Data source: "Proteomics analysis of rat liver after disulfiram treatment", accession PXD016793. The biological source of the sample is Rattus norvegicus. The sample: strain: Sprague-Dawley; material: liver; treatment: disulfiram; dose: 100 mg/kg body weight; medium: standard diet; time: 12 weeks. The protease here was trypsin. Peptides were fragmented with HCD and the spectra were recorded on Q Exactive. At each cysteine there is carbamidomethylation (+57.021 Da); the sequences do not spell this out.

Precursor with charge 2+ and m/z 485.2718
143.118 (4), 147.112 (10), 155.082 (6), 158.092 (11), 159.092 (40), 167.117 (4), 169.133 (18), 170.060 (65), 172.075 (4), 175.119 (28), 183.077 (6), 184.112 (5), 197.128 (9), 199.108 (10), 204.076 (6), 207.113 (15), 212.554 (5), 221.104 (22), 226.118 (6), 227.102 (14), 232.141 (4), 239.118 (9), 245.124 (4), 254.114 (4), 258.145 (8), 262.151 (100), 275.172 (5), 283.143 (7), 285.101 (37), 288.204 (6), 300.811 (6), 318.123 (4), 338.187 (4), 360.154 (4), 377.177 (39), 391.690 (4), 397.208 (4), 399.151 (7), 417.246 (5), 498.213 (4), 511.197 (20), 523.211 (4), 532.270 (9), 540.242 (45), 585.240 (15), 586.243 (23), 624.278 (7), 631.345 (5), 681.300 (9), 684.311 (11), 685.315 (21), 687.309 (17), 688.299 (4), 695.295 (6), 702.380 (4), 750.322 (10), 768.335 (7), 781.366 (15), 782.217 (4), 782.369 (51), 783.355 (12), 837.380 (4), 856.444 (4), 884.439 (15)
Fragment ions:
mz,ion
175.12,y1
288.20,y2
417.25,y3
532.27,y4
631.35,y5
702.38,y6
856.44,y8
197.13,b2
158.09,y1-NH3
169.13,a2
Best hit: LT[-18.0106]AAVDELR 40%
Precursor neutral mass: 968.529 Da